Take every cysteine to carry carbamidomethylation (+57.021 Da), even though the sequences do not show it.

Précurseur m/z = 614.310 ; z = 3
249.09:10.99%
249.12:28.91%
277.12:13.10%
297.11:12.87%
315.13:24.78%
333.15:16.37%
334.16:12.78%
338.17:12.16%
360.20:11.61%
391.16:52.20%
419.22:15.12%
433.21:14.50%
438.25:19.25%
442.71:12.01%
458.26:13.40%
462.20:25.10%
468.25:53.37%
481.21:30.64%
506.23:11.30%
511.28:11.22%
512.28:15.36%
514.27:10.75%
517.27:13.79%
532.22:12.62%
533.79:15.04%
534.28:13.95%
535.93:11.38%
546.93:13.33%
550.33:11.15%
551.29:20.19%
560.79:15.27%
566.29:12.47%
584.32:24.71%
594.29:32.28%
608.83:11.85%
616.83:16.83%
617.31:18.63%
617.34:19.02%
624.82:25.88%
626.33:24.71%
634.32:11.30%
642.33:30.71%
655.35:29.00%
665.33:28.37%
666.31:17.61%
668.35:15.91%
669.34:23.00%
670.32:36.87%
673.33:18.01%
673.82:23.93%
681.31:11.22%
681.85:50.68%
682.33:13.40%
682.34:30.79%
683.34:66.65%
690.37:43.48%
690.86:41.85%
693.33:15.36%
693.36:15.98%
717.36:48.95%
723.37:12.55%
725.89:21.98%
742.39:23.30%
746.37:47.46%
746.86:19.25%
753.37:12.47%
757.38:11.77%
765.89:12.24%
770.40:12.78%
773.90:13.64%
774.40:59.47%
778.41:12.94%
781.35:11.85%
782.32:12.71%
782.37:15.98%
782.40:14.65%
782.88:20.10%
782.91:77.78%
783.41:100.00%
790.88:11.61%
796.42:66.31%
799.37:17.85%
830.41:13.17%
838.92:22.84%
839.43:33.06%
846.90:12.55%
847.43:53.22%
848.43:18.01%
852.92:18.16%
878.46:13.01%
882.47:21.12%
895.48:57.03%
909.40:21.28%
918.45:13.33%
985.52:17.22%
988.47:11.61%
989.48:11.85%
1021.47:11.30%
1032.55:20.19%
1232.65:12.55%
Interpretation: FENAFLSHVISQHQAL
Certainty: 0.99
Alternatives: none
Modifications: none
Matched intensity: 50%
Precursor neutral mass: 1839.908 Da
Assignments:
  249.12 a2
  277.12 b2
  333.15 internal NAF
  391.16 b3
  419.22 internal AFLS
  462.20 b4
  468.25 y4
  481.21 internal SQHQ
  551.29 y10-H2O++
  616.83 y11++
  617.34 y11++ M+1
  665.33 y6-H2O
  666.31 y6-NH3
  681.85 y12-NH3++
  683.34 y6
  690.37 y12++
  717.36 y13-NH3++
  725.89 y13++
  746.86 b13-H2O++
  773.90 y14-H2O++
  774.40 y14-NH3++
  778.41 y7-H2O
  782.91 y14++
  783.41 y14++ M+1
  796.42 y7
  838.92 y15-NH3++
  839.43 y15-NH3++ M+1
  846.90 b15-NH3++
  847.43 y15++
  878.46 y8-NH3
  895.48 y8
  1032.55 y9
  1232.65 y11

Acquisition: Experimental condition: organism: Macaca fascicularis; material: sperm. The sample was digested using trypsin. Data were collected on timsTOF Pro.